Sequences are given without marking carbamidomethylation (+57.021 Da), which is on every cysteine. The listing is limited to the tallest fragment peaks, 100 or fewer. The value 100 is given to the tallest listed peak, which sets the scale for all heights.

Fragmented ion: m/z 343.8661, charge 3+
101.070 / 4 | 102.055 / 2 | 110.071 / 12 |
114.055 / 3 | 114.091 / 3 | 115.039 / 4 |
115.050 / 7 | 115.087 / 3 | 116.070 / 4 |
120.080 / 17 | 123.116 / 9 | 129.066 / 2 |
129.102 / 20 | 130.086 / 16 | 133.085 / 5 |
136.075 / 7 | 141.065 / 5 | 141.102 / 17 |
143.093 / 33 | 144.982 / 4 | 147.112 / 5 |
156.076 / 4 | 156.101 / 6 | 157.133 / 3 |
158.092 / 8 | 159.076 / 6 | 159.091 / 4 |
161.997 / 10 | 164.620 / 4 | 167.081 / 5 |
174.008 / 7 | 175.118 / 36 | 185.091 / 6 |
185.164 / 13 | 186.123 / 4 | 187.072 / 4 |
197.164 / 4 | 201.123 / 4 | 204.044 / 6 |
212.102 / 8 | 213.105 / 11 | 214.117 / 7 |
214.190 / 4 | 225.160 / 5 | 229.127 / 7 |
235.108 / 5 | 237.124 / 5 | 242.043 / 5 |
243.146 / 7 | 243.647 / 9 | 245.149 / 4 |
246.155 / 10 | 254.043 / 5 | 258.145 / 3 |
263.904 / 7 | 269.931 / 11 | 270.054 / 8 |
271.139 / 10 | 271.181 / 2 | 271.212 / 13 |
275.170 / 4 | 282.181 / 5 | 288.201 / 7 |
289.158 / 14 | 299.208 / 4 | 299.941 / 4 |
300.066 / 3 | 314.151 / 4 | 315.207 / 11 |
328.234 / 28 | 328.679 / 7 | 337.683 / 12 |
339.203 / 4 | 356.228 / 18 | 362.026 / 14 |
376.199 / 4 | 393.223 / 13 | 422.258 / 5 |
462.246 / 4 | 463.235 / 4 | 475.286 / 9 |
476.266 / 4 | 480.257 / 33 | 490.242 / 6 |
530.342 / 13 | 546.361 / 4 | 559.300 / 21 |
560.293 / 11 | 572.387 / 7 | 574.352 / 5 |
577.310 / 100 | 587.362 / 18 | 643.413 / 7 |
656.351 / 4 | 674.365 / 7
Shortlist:
1) K(+114.04)LPPSFAR 0.99
Molecular formula: C47H76N14O12
Matched intensity: 41%
Bond coverage: 6 of 7
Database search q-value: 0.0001
From protein: Titin (Ttn, A2ASS6)
Location: 8001-8008
Neutral mass: 1028.576 Da
Order taken from the database: K1-L2
Marked peaks:
175.118 y1 +R
246.155 y2 +A
393.223 y3 +F
480.257 y4 +S
577.310 y5 +P
289.158 y5++
674.365 y6 +P
337.683 y6++
356.228 b2 +K(+114.04)L
158.092 y1-NH3
229.127 y2-NH3
376.199 y3-NH3
462.246 y4-H2O
559.300 y5-H2O
656.351 y6-H2O
328.679 y6-H2O++
339.203 b2-NH3
328.234 a2
167.081 int PS-H2O
185.091 int PS
235.108 int SF
120.080 Imm-F

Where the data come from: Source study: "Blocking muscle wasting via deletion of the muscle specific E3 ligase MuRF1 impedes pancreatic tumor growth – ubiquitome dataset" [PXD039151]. The sample is from Mus musculus. Sample details: material: tibialis anterior muscle (pooled); extract: diGly (K-ε-GG) ubiquitin remnant peptide enrichment. The enzyme used for digestion was trypsin. Instrument: Orbitrap Fusion Lumos; fragmentation: HCD.